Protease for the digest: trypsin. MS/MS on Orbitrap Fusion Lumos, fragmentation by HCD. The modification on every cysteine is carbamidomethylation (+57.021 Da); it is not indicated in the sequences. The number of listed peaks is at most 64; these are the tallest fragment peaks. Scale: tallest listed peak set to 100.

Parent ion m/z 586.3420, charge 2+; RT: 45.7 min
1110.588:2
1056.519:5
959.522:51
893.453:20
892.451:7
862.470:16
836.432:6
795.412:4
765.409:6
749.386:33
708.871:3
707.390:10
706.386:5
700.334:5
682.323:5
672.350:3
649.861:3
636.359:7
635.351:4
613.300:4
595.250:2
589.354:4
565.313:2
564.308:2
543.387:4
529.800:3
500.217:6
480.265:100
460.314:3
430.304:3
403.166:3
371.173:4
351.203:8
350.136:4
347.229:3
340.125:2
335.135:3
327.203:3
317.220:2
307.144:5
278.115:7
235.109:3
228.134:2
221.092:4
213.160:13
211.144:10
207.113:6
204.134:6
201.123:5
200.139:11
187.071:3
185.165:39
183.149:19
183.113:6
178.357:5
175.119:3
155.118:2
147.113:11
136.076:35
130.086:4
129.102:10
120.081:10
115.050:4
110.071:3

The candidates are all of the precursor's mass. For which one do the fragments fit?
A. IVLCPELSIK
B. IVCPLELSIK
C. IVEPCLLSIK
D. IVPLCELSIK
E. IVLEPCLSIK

Answer: D
Compare the matched b and y ions: 8 for A, 8 for B, 7 for C, 10 for D and 7 for E.

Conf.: 99%
Ion assignments:
y1-H2O: 129.102
y1-NH3: 130.086
y1: 147.113
int(LS-H2O): 183.113
int(PL-CO): 183.149
a2: 185.165
int(LS): 201.123
int(PL): 211.144
b2: 213.160
y3: 347.229
int(PLC): 371.173
int(LCE): 403.166
y4: 460.314
y8^2: 480.265
int(PLCE): 500.217
y9^2: 529.800
b5-H2O: 565.313
y5: 589.354
int(PLCEL): 613.300
int(PLCELS): 700.334
y6: 749.386
y7: 862.470
y8: 959.522